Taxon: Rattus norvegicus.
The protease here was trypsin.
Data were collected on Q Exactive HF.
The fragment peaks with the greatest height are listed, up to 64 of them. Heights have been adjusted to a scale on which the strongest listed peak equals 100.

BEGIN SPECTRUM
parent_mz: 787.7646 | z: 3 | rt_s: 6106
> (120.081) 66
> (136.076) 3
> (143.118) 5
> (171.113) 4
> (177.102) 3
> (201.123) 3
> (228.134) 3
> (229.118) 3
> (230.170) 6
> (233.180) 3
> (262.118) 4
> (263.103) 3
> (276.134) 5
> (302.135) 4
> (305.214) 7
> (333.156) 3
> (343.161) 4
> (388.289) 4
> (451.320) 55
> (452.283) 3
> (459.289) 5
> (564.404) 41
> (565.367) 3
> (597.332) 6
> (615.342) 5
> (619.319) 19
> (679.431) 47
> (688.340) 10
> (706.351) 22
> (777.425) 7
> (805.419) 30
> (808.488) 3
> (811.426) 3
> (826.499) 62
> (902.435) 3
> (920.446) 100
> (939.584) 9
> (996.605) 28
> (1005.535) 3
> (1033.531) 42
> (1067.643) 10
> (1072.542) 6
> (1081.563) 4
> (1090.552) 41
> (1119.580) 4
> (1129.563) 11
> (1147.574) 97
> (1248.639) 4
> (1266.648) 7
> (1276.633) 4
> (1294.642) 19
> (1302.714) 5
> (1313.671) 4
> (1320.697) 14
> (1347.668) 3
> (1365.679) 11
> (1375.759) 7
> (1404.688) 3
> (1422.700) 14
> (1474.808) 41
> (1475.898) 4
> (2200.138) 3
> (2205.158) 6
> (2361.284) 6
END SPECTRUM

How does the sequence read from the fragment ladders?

Precursor record: m/z 787.7646 | charge 3+ | neutral mass 2360.272 Da.

Here is the y series, read from the C-terminus and starting from water plus a proton (19.018):
y1 451.320: +432.302 = K(+304.21)
y2 564.404: +113.084 = L/I
y3 679.431: +115.027 = D
y4 826.499: +147.068 = F
y5 939.584: +113.085 = L/I
y6 996.605: +57.021 = G
y7 1067.643: +71.038 = A
The gap from the last y ion to the whole peptide (MH+) is 1293.64, which corresponds to a gap of unknown composition

b-ion ladder, read starting at the N-terminus, from a single proton (1.007):
b2 459.289: +458.282 = a gap that fits G + P, after taking off the terminal +304.21 (order open)
b3 619.319: +160.030 = C(+57.02)
b4 706.351: +87.032 = S
b5 805.419: +99.068 = V
b6 920.446: +115.027 = D
b7 1033.531: +113.085 = L/I
b8 1090.552: +57.021 = G
b9 1147.574: +57.022 = G
b10 1294.642: +147.068 = F
b11 1365.679: +71.037 = A
b12 1422.700: +57.021 = G

From these steps alone: [458.282]C(+57.02)SVDLGGFAGLFDLK(+304.21). Mass does not tell L from I, so L stands for either.

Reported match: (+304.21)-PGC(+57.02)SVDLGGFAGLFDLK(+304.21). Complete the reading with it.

458.282 Da is (+304.21)-PG, whose residues add up to 458.281.
Calculated mass 2360.270 Da; observed 2360.272 Da.

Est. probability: 98%
Assignments: F immonium 120.081; internal LG-CO 143.118; internal LG 171.113; internal DL-CO 201.123; internal LGG 228.134; internal DL 229.118; internal GGF 262.118; internal FD 263.103; internal GFA 276.134; internal SVD 302.135; intact tag 305.214; internal GGFA 333.156; internal DLGG 343.161; y1 451.320; b2 459.289; y2 564.404; b3 619.319; y3 679.431; b4-H2O 688.340; b4 706.351; a5 777.425; b5 805.419; y4-H2O 808.488; y4 826.499; b6-H2O 902.435; b6 920.446; y5 939.584; y6 996.605; a7 1005.535; b7 1033.531; y7 1067.643; b8-H2O 1072.542; b8 1090.552; a9 1119.580; b9-H2O 1129.563; b9 1147.574; a10 1266.648; b10-H2O 1276.633; b10 1294.642; b11-H2O 1347.668; b11 1365.679; b12-H2O 1404.688; b12 1422.700; precursor 2361.284